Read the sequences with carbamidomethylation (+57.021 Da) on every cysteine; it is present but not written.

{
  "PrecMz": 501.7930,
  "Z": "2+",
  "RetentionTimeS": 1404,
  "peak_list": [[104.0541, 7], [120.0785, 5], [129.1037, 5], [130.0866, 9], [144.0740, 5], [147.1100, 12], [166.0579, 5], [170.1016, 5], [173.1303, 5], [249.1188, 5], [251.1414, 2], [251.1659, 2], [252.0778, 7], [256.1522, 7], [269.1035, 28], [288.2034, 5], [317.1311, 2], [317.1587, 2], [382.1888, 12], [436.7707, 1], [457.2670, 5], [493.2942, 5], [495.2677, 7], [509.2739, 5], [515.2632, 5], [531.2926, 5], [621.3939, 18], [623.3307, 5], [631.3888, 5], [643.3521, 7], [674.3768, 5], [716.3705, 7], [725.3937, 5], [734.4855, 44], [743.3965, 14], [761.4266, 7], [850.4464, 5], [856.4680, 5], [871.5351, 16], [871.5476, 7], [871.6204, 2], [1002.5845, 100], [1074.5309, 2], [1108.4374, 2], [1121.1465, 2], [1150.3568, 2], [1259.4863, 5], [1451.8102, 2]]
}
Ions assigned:
147.1100: y1 +K
621.3939: y5
734.4855: y6 +L
871.5351: y7 +H
269.1035: b2 +MH
382.1888: b3 +L
495.2677: b4 +L
743.3965: b6 +TF
856.4680: b7 +I
130.0866: y1-NH3
725.3937: b6-H2O
104.0541: Imm-M
120.0785: Imm-F
Likeliest peptide: MHLLTFIK
Assignment confidence: 99%
Other possibilities: none in contention
Modified residues: none; Elemental formula: C48H79N11O10S; Explained intensity: 42%; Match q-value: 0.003; Precursor neutral mass: 1001.571 Da; Order taken from the database: T5-F6

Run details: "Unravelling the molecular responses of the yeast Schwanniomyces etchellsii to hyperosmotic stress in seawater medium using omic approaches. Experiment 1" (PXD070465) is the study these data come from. The peptides result from digestion with trypsin. Tandem mass spectra were obtained on TripleTOF 6600+.